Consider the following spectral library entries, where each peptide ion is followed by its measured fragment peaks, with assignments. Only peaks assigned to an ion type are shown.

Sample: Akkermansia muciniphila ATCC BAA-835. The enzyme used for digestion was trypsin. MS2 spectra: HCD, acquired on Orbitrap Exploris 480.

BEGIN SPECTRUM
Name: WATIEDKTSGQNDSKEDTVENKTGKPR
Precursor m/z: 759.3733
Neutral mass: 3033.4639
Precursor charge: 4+
#mass/charge|Height|ion
159.091|60|imm. W
187.144|17|int(TI-28)
215.139|8|int(TI)
230.129|40|a(2)
258.124|41|b(2)
272.172|9|y(2)
341.161|9|b(3)-18
359.172|24|b(3)
400.741|14|y(7)^2
457.289|20|y(4)
530.282|7|y(14)^3
558.336|44|y(5)
565.321|10|y(10)^2
686.433|7|y(6)
754.872|14|precursor-18^4
755.122|60|precursor-17^4
755.372|100|precursor-17^4 isotope
755.621|75|precursor-17^4 2nd isotope
773.724|10|y(21)^3
794.918|14|y(14)^2
800.481|10|y(7)
812.072|14|y(22)^3
852.432|7|y(15)^2
855.085|29|y(23)^3
892.778|21|y(24)^3
909.454|10|y(16)^2
926.463|56|y(25)^3
929.521|10|y(8)
950.144|25|y(26)^3
950.476|49|y(26)^3 isotope
1001.995|7|y(18)^2
1045.512|12|y(19)^2
1096.040|14|y(20)^2
END SPECTRUM
Confidence: almost certain, 99%

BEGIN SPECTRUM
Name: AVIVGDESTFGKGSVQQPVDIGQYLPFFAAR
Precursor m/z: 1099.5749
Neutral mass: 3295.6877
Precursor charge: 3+
#mass/charge|Height|ion
143.118|22|a(2)
171.113|31|b(2)
175.119|16|y(1)
213.160|13|int(VI)
246.157|15|y(2)
284.198|57|b(3)
312.155|30|int(PVD)
317.193|13|y(3)
383.266|14|b(4)
708.383|98|y(6)
797.425|22|y(14)^2
821.465|39|y(7)
852.442|15|b(17)^2
984.526|45|y(8)
1112.585|24|y(9)
1139.591|14|y(21)^2
1169.611|100|y(10)
1282.675|25|y(11)
1348.687|20|b(14)
1397.725|42|y(12)
1457.732|24|y(27)^2
1575.828|12|b(16)
1593.843|42|y(14)
1703.856|13|b(17)
END SPECTRUM
Confidence: almost certain, 99%

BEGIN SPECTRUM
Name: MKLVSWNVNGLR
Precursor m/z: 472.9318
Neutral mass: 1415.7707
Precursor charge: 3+
#mass/charge|Height|ion
104.053|12|imm. M
143.118|11|int(GL-28)
158.092|3|y(1)-17
159.092|24|imm. W
171.113|3|int(GL)
175.119|18|y(1)
185.165|6|int(LV-28)
186.124|4|int(NV-28)
213.160|4|int(LV)
214.119|3|int(NV)
246.124|9|int(SW-28)
260.143|8|b(2)
274.118|11|int(SW)
341.254|4|int(KLV)
345.224|33|y(3)
355.220|4|b(3)-18
373.228|8|b(3)
388.162|5|int(SWN)
421.719|3|b(7)-17^2
442.242|15|y(4)-17
459.267|100|y(4)
541.311|5|b(5)-18
558.335|46|y(5)
655.352|14|y(6)-17
672.378|35|y(6)
745.404|6|b(6)
841.432|4|b(7)-18
859.449|15|b(7)
928.464|3|y(8)-17
945.488|4|y(8)
END SPECTRUM
Confidence: almost certain, 99%

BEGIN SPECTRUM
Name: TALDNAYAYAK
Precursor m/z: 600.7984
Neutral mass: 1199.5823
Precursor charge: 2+
#mass/charge|Height|ion
129.102|47|y(1)-18
130.086|6|y(1)-17
136.075|9|imm. Y
145.097|97|a(2)
147.113|13|y(1)
157.133|11|int(AL-28)
173.092|89|b(2)
185.129|6|int(AL)
201.124|10|y(2)-17
218.151|16|y(2)
229.118|12|int(LD)
286.176|7|b(3)
301.115|8|int(DNA)
381.213|30|y(3)
452.251|32|y(4)
615.312|37|y(5)
686.351|27|y(6)
800.394|50|y(7)
898.402|7|y(8)-17
915.421|100|y(8)
1028.504|74|y(9)
1099.544|10|y(10)
END SPECTRUM
Confidence: almost certain, 99%